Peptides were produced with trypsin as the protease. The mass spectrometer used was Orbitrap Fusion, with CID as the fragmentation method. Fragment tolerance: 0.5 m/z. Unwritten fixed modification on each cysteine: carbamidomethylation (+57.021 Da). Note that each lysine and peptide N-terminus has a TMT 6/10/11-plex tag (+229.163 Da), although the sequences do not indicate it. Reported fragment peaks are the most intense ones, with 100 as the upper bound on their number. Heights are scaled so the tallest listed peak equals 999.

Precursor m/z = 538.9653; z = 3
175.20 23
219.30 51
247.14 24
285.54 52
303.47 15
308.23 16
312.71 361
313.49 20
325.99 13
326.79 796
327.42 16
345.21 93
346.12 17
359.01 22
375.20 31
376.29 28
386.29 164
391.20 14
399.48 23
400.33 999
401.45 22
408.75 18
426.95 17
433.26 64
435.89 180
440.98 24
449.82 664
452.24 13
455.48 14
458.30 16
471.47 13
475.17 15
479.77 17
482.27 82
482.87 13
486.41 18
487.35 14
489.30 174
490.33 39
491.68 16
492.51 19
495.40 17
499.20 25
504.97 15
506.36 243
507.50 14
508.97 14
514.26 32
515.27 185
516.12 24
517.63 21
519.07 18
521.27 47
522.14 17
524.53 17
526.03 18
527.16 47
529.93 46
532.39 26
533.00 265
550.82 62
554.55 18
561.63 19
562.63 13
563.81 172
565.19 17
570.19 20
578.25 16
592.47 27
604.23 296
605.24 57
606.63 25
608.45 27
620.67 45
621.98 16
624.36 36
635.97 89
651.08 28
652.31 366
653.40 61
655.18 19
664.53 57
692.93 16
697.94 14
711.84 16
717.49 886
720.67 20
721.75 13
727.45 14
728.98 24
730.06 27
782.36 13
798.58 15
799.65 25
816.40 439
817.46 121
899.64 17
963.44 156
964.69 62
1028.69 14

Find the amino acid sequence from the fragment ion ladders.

Precursor (3+) at m/z 538.9653: neutral mass 1613.874 Da.

The y-ion series, read from the C-terminus, with a start of 19.018 (water plus a proton):
y1 175.20: +156.18 = R
y3 375.20: +200.00 = maybe A + E, or L/I + S, or T + V; order not shown
y4 489.30: +114.10 = N
y5 604.23: +114.93 = D
y6 717.49: +113.26 = L/I
y7 816.40: +98.91 = V
y8 963.44: +147.04 = F
Subtract the last y ion from the whole peptide (MH+): 651.44 = a gap of unknown composition

The b series is read from the N-terminus and starts from a proton (1.007):
b1 345.21: +344.20 = D with the terminal +229.16
b3 515.27: +170.06 = maybe A + V, or G + L/I; order not shown
b4 652.31: +137.04 = H

Partial sequence: D[170.06 Da]HFVLDN[200.00 Da]R. Leu and Ile weigh the same, so both are written L.

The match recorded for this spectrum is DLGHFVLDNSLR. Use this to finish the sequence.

170.06 = LG (calculated 170.106)
200.00 = SL (calculated 200.116)
The peptide's calculated mass is 1613.873 Da.

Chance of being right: 0.99
Peak labels: 175.20 -> y1, 375.20 -> y3, 489.30 -> y4, 604.23 -> y5, 717.49 -> y6, 816.40 -> y7, 963.44 -> y8, 482.27 -> y8(2+), 550.82 -> y9(2+), 635.97 -> y11(2+), 345.21 -> b1, 515.27 -> b3, 652.31 -> b4, 326.79 -> b4(2+), 400.33 -> b5(2+), 449.82 -> b6(2+), 506.36 -> b7(2+), 563.81 -> b8(2+), 664.53 -> b10(2+), 624.36 -> a4, 533.00 -> p-H2O(3+), 490.33 -> y4 M+1, 516.12 -> b3 M+1, 605.24 -> y5 M+1, 653.40 -> b4 M+1, 817.46 -> y7 M+1